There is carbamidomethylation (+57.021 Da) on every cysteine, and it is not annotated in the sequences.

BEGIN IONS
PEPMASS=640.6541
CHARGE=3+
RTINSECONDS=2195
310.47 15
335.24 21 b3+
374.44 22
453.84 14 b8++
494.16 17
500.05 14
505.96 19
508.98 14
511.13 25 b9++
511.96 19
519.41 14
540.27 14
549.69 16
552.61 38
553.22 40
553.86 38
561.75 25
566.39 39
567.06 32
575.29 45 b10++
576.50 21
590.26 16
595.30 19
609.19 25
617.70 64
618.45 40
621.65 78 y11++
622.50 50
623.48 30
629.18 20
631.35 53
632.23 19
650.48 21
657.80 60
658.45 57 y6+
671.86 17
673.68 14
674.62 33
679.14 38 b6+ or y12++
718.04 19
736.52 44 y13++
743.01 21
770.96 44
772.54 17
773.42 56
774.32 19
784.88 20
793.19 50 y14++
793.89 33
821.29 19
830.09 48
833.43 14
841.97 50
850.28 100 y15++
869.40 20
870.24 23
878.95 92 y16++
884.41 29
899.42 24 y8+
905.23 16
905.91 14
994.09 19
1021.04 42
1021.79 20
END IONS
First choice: YGNNDDRADQIGIDLLK (prob. 99%)
Monoisotopic mass: 1918.9385 Da; Mass error: +1.0 ppm; Intensity explained: 29%; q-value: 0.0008; Protein: Formate acetyltransferase (C8U37_10827, A0A2T5IKY9); Position in protein: 554-570; Species: Trichococcus patagoniensis; Observed mass: 1918.940 Da; Residues whose order the peaks leave open: R7-A8, G12-K17

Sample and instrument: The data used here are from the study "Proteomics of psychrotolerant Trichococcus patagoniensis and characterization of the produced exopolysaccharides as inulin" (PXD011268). Sample source (organism): Trichococcus patagoniensis. Cells lysed by French press; 40 µg protein run briefly on SDS gel, Coomassie stained, reduced and carbamidomethylated, cut into 4 slices, in-gel trypsin digestion; nanoLC–LTQ-Orbitrap XL MS/MS. Conditions of this sample: strain: DSM 18806T; material: cells; treatment: growth at 0 °C; extract: French press lysate, in-gel tryptic digest; fraction: gel slice a. Protease used: trypsin. MS/MS fragmentation: CID. Fragments were measured at unit resolution, so match them within 0.5 m/z.